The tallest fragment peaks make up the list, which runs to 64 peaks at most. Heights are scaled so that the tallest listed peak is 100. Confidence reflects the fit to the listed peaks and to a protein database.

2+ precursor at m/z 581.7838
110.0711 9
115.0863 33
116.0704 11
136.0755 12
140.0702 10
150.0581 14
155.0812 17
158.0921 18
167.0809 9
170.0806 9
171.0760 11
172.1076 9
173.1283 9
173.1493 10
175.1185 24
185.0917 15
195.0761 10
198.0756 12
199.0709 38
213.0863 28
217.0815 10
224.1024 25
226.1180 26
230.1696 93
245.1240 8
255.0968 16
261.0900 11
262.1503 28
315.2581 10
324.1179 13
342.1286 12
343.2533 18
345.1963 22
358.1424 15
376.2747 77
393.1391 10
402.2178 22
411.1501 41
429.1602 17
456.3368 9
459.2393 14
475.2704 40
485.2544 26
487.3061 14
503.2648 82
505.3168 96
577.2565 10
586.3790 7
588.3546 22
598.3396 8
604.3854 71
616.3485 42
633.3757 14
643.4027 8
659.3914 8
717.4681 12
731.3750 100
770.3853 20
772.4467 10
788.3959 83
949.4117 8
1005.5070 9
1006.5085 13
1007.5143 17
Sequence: [TMT6plex]-DGTLDGPQM (confidence 99%)
Mods: a TMT 6/10/11-plex tag on the N-terminus | Calculated monoisotopic mass: 1161.5539 Da | Precursor error: -0.7 ppm | Intensity explained: 39% | Backbone bonds with an ion: 7 of 8 | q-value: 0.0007 | Protein: Methylthioribose-1-phosphate isomerase (MRI1, Q9BV20) | Precursor neutral mass: 1161.553 Da
Assigned peaks: 150.06 = y1 | 345.20 = b1 | 402.22 = b2 | 503.26 = b3 | 616.35 = b4 | 731.38 = b5 | 788.40 = b6 | 261.09 = y2-NH3 | 358.14 = y3-NH3 | 485.25 = b3-H2O | 598.34 = b4-H2O | 770.39 = b6-H2O | 475.27 = a3 | 588.35 = a4 | 230.17 = intact tag

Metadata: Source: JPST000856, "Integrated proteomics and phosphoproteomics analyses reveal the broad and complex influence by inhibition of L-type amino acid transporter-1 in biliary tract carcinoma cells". Derived from Homo sapiens. Sample details: strain: KKU-055; material: biliary tract cancer cells; extract: whole proteome. Proteolysis was carried out with trypsin. Measurements were performed with Q Exactive as the instrument.